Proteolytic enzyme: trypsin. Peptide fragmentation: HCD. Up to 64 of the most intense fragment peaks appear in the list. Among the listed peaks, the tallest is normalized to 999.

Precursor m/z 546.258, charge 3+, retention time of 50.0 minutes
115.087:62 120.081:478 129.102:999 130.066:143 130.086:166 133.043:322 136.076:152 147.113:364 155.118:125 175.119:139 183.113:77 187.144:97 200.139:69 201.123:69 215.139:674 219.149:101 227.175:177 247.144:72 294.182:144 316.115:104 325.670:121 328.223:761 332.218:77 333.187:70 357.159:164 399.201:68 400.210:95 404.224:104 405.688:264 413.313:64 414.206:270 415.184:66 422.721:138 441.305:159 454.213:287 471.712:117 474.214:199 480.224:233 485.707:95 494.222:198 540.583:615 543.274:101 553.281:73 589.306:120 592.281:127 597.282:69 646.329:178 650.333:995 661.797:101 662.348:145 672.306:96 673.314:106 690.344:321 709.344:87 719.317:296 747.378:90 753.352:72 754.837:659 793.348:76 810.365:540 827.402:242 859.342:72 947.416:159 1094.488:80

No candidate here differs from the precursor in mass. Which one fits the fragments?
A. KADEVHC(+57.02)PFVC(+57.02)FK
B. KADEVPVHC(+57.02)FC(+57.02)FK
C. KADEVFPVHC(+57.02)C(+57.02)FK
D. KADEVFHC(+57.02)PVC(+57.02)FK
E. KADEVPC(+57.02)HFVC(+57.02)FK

Best fit: D

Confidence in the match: 99%
Explained peaks: {"y1-H2O": 129.102, "y5": 650.333, "y12++": 754.837, "precursor-NH3+++": 540.583, "y6": 810.365, "imm. F": 120.081, "y1": 147.113, "imm. C(cam)": 133.043, "b6": 690.344, "y11++": 719.317, "y3": 454.213, "b7++": 414.206, "y6++": 405.688, "b7": 827.402, "y7++": 474.214, "b8++": 494.222, "y1-NH3": 130.086, "int C(+57.02)PV": 357.159, "y7": 947.416, "a6": 662.348, "y2": 294.182, "b10++": 592.281, "y5++": 325.670, "b6-NH3": 673.314, "int ADE": 316.115, "y10++": 661.797, "int VF-CO": 219.149, "b5": 543.274, "b8-NH3++": 485.707, "y8": 1094.488, "b2-NH3": 183.113, "y4": 553.281, "int VF": 247.144, "b2": 200.139, "y9++": 597.282, "int ADEV": 415.184}